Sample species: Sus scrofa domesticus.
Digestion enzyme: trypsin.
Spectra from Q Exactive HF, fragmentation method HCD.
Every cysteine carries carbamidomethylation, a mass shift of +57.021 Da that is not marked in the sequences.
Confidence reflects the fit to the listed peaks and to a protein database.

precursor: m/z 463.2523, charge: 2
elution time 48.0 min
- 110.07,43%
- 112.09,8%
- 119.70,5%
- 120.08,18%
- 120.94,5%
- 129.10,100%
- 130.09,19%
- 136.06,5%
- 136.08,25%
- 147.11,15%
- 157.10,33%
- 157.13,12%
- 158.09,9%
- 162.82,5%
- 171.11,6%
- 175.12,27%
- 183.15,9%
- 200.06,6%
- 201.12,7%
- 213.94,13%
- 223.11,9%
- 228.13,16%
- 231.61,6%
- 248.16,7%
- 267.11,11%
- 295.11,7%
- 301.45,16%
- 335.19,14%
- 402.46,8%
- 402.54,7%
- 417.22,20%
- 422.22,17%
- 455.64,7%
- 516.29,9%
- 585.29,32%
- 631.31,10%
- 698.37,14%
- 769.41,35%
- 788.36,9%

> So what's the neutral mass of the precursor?
924.490 Da, i.e. (m/z − 1.00728) × 2.

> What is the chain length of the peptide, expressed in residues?
The peptide has 9 residues.

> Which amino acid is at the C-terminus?
Residue: lysine (K).

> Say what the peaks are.
147.11	y1 +K
248.16	y2 +T
335.19	y3 +S
422.22	y4 +S
585.29	y5 +Y
698.37	y6 +L
769.41	y7 +A
157.10	b2 +GV
228.13	b3 +A
130.09	y1-NH3
129.10	a2
171.11	internal-VA
136.08	imm(Y)

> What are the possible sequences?
GVALYSSTK
Match confidence: near certain

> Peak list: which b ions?
b2 and b3.